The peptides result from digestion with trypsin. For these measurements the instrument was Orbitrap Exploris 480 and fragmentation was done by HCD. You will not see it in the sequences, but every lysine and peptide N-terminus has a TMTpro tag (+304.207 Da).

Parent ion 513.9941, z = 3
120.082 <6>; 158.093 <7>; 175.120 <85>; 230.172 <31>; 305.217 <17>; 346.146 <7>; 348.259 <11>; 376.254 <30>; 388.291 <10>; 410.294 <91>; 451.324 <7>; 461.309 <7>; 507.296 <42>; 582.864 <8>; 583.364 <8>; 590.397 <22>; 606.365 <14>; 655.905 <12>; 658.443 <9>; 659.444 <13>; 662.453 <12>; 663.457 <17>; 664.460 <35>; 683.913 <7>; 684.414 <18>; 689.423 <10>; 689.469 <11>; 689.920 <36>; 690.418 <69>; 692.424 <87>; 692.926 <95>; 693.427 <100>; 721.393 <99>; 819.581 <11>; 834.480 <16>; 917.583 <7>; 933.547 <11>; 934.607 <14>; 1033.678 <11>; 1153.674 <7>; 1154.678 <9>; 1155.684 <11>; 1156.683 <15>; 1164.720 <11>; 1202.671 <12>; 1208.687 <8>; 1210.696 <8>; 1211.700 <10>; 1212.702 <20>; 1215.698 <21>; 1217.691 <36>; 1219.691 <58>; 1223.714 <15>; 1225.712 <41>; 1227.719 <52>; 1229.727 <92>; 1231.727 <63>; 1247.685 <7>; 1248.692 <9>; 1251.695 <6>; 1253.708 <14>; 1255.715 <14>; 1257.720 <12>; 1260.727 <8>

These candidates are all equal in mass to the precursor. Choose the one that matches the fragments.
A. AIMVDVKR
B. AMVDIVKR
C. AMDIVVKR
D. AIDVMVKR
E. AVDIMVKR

B, i.e. AMVDIVKR.

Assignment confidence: 99%
Assigned peaks: 175.120 (y1) | 819.581 (y4) | 410.294 (y4(2+)) | 934.607 (y5) | 1033.678 (y6) | 1164.720 (y7) | 582.864 (y7(2+)) | 376.254 (b1) | 507.296 (b2) | 606.365 (b3) | 721.393 (b4) | 834.480 (b5) | 933.547 (b6) | 158.093 (y1-NH3) | 590.397 (y2-NH3) | 689.469 (y3-NH3) | 917.583 (y5-NH3) | 348.259 (a1) | 346.146 (int. MVD) | 305.217 (tag ion) | 583.364 (y7(2+) iso1)